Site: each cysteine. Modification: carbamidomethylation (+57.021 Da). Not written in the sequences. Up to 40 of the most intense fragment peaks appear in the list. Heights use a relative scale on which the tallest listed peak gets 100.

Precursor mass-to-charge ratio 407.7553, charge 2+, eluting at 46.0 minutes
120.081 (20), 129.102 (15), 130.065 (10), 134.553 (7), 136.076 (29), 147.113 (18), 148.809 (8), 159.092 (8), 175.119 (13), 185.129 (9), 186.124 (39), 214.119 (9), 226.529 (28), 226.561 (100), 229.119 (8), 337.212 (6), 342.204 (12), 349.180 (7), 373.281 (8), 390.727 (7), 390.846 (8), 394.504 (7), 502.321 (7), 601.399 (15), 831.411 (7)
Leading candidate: NVVELLK - very likely
Chemical formula: C37H67N9O11
Calculated mass: 813.4960 Da
Backbone bonds with an ion: 4 of 6
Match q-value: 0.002
Source protein: tRNA ligase (FOMPIDRAFT_1111366, S8ESC6)
Neutral mass: 813.496 Da
Ion assignments:
- 129.102: y1-H2O
- 147.113: y1
- 186.124: a2
- 214.119: b2
- 342.204: int VEL
- 373.281: y3
- 502.321: y4
- 601.399: y5

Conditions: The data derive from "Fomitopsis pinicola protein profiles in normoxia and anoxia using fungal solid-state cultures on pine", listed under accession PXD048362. Derived from Fomitopsis pinicola. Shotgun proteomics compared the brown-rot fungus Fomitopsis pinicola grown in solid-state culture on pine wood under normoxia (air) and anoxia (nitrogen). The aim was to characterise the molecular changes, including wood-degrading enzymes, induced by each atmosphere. Proteins run briefly into SDS-PAGE, excised as a single band, trypsin digested; peptides analysed by LC-MS/MS on an Orbitrap (Q-Exactive HF / Exploris 480). Protein digestion was performed with trypsin. MS instrument: Orbitrap Exploris 480.